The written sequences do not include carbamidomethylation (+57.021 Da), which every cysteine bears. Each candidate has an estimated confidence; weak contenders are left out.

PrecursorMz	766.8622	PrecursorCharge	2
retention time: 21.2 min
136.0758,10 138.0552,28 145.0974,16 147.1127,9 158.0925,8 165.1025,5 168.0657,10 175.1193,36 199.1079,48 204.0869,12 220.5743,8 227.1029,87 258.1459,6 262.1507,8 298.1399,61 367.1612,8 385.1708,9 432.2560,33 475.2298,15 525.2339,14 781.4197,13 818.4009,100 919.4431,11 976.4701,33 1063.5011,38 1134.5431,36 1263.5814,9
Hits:
#1 TAPEASGTPSSDAVSR (prob. 0.99)
Modifications: none; Chemical formula: C61H101N19O27; Monoisotopic mass: 1531.7114 Da; Error: -1.0 ppm; Share of listed intensity explained: 80%; Bond coverage: 9 of 15; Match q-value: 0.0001; Organism: Equus caballus; Precursor neutral mass: 1531.710 Da; Order taken from the database: T1-P3, P9-D12, A13-V14
Explained peaks: 145.0974: a2 | 158.0925: y1-NH3 | 175.1193: y1 | 199.1079: int. TP | 227.1029: int. PE | 258.1459: int. AVS | 262.1507: y2 | 298.1399: int. APE | 385.1708: int. PEAS | 432.2560: y4 | 818.4009: y8 | 919.4431: y9 | 976.4701: y10 | 1063.5011: y11 | 1134.5431: y12 | 1263.5814: y13

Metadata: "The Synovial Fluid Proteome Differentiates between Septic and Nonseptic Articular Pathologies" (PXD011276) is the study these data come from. The biological source of the sample is Equus caballus. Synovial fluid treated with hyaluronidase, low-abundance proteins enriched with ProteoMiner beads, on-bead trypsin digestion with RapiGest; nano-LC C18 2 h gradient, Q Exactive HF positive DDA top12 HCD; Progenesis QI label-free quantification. The sample was digested using trypsin.